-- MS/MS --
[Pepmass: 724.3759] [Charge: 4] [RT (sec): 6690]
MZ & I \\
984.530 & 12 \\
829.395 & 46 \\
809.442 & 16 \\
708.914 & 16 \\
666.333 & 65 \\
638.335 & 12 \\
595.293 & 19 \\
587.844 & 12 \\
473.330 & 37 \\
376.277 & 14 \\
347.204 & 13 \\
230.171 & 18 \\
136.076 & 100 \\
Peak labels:
  347.204 y3+ +ATR
  587.844 y8++
  809.442 y12++
  595.293 b3+ +[+229.1629]-DYS
  666.333 b4+ +A
  829.395 b5+ +Y
  638.335 a4+
  136.076 Imm-Y
  230.171 cleaved tag
Putative peptide: [+229.1629]-DYSAYYATISDLQNK[+229.1629]IQDATR - 90%
PTMs: a TMT 6/10/11-plex tag on the N-terminus and a TMT 6/10/11-plex tag on K15
Monoisotopic mass: 2893.4863 Da
Error: -4.1 ppm
Matched intensity: 79%
Bonds covered: 6 of 20
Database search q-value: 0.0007
Protein: Keratin 91 (krt91, Q6DHB6)
Location: 149-169
Species: Danio rerio
Observed mass: 2893.474 Da

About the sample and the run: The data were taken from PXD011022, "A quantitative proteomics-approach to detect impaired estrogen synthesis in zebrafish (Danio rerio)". Biological source: Danio rerio. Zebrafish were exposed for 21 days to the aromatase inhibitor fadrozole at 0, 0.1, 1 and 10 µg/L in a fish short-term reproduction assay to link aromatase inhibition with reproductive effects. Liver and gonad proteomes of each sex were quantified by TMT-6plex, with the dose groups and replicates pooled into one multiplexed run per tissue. Experimental condition: material: liver; time: 21 days exposure. Proteins were proteolysed with trypsin. Run on Q Exactive.